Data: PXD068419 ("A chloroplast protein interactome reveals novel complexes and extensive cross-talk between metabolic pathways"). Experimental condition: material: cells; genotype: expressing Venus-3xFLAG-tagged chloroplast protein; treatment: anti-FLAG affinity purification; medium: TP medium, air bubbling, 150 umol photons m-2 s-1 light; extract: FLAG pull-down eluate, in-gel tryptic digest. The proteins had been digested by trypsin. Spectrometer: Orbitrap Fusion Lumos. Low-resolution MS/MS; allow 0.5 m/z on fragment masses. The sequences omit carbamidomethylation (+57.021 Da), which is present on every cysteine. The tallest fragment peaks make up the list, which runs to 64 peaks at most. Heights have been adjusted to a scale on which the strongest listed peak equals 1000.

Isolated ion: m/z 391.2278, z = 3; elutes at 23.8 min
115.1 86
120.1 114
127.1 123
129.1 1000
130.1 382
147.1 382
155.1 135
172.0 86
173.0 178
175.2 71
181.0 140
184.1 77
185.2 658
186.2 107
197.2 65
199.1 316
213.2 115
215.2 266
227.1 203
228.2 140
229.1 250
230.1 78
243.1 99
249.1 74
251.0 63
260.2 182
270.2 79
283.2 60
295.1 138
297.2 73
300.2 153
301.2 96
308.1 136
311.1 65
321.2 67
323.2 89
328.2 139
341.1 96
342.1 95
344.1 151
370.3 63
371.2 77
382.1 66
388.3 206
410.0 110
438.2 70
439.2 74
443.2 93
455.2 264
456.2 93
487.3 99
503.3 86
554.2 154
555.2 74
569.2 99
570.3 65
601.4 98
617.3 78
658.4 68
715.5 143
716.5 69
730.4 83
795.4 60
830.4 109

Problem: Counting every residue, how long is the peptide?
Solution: Number of residues: 11.

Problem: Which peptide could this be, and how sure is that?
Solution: VIEDGGNVKIK (confidence 0.99)

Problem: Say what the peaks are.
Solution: 129.1 [y1-H2O]; 147.1 [y1]; 185.2 [a2]; 213.2 [b2]; 243.1 [y2-NH3]; 260.2 [y2]; 370.3 [y3-H2O]; 371.2 [y3-NH3]; 388.3 [y3]; 439.2 [b4-H2O]; 487.3 [y4]; 601.4 [y5]; 658.4 [y6]; 715.5 [y7]; 716.5 [y7+i]; 830.4 [y8]

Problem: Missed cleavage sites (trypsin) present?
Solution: Yes: after K9 (1 in all).

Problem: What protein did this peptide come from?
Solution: Uncharacterized protein (CHLRE_06g250100v5, A8HYV3), residues 130 to 140 (other genes whose proteins hold it: 1).